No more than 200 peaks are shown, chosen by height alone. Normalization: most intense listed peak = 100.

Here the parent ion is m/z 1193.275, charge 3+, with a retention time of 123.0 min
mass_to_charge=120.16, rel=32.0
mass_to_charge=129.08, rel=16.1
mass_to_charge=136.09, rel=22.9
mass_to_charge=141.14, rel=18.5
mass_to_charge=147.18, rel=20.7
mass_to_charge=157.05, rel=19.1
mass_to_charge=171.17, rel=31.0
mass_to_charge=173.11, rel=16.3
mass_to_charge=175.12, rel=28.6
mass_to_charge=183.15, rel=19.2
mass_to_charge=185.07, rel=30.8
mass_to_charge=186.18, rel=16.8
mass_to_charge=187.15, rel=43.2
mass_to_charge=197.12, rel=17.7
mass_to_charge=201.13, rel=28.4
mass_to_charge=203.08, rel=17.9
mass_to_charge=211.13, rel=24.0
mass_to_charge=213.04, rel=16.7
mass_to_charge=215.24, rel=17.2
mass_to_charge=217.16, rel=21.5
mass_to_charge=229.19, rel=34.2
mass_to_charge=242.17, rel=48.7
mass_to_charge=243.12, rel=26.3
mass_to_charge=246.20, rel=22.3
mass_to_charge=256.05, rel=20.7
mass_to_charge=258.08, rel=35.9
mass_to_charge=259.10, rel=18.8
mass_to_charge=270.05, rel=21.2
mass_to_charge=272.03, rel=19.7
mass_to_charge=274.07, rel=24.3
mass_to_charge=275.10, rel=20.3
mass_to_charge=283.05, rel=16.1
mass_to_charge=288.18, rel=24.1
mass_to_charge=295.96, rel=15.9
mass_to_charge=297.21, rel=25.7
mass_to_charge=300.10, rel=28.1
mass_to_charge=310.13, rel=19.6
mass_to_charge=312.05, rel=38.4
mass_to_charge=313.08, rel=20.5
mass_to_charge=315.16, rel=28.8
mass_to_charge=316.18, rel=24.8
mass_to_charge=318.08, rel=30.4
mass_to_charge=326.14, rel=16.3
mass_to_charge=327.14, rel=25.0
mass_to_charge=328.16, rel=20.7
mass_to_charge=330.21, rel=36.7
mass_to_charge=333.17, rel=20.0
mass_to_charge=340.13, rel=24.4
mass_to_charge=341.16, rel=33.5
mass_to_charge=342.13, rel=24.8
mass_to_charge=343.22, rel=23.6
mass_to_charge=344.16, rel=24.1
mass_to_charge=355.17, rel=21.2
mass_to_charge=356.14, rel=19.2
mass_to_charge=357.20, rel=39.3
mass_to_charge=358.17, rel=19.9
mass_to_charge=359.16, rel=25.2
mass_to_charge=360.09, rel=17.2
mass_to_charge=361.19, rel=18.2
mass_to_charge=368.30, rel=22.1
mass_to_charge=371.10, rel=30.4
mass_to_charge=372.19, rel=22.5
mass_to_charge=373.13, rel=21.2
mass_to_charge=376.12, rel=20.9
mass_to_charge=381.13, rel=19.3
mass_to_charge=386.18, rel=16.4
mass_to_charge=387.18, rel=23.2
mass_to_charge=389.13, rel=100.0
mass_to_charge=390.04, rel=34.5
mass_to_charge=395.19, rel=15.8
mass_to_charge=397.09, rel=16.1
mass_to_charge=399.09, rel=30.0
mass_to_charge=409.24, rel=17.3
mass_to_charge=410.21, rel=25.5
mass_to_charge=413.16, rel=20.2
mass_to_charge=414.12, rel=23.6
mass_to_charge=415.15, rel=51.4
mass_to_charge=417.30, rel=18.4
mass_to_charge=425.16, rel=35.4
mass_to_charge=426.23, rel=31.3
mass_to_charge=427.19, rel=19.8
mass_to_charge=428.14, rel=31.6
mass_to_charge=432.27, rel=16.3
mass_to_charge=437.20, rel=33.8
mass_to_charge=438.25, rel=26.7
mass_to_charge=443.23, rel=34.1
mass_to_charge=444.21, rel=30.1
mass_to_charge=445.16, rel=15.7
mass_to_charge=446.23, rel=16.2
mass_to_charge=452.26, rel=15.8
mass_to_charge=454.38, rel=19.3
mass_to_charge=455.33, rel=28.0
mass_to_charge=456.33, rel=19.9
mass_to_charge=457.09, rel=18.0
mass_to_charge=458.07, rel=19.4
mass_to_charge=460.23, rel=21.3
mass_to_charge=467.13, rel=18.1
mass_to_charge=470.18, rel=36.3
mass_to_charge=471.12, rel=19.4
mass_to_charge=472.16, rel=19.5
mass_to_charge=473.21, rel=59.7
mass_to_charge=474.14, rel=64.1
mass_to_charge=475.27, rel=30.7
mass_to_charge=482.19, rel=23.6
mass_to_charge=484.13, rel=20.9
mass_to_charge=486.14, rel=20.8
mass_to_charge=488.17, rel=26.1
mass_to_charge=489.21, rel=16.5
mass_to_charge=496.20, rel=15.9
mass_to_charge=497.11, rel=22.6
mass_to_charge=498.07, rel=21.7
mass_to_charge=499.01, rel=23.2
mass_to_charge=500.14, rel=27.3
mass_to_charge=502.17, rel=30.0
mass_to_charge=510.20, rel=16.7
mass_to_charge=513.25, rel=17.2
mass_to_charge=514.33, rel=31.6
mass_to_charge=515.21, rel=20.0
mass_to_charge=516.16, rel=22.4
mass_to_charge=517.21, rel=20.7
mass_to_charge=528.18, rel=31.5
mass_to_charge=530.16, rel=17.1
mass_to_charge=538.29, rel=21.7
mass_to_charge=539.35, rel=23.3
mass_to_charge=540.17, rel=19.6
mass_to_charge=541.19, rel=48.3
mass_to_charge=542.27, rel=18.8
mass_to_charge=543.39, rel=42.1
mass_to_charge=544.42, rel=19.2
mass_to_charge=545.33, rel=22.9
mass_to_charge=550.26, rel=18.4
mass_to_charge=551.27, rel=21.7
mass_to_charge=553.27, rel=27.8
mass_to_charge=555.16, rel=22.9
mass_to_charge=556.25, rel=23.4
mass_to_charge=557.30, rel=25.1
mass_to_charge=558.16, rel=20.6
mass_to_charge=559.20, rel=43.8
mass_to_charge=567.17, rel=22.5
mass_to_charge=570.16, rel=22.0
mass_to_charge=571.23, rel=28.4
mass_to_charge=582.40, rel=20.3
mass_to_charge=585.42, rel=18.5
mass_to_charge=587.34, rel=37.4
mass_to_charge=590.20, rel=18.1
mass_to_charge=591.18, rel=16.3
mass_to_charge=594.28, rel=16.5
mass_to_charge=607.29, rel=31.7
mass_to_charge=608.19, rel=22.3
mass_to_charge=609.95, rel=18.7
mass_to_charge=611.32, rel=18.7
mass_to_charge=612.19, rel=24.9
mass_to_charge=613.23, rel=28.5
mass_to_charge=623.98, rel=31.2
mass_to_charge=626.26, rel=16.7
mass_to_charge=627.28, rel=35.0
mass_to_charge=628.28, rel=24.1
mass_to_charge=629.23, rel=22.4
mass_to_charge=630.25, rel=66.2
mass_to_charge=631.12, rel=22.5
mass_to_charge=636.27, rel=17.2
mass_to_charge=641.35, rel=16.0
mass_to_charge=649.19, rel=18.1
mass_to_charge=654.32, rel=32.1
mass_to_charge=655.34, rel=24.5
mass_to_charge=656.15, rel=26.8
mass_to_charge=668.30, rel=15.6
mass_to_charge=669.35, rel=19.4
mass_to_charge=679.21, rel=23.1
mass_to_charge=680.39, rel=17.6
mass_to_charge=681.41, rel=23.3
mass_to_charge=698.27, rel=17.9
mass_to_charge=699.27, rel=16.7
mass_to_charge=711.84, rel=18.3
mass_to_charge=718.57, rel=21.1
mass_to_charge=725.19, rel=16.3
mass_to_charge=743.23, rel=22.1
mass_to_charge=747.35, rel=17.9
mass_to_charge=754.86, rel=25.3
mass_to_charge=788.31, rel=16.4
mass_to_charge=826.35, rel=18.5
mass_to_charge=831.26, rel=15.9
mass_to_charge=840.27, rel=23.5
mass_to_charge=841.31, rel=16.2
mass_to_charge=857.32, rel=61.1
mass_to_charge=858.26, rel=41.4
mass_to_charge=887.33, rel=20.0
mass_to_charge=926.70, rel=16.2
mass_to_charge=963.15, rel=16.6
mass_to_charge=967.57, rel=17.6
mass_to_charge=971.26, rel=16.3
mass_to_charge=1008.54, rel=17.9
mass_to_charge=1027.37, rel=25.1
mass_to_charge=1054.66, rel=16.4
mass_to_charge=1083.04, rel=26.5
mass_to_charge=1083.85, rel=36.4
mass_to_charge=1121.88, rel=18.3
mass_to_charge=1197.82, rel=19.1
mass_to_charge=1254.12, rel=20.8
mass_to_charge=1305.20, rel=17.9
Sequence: ADSDIGALDLTLDIGNAAFSTVFSRPVTE(me)NPTQK
Confidence: 0.35
Neutral mass: 3576.803 Da
Assigned peaks: 147.18 [y1+], 275.10 [y2+], 376.12 [y3+], 473.21 [y4+], 587.34 [y5+], 514.33 [y9++], 1054.66 [y19++], 1083.04 [y20++], 187.15 [b2+], 274.07 [b3+], 389.13 [b4+], 502.17 [b5+], 559.20 [b6+], 630.25 [b7+], 256.05 [b3-H2O+], 371.10 [b4-H2O+], 541.19 [b6-H2O+], 120.16 [immonium F], 390.04 [b4+ 13C], 542.27 [b6-H2O+ 13C], 631.12 [b7+ 13C]

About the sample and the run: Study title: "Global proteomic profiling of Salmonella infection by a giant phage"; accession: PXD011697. Taxon: Salmonella phage SPN3US. Recorded for this sample: material: cells; medium: M9CA medium with glucose. Enzyme used for proteolysis: trypsin. The measurements were made on Orbitrap Fusion Lumos. Fragment masses are of low resolution, good to about 0.5 m/z.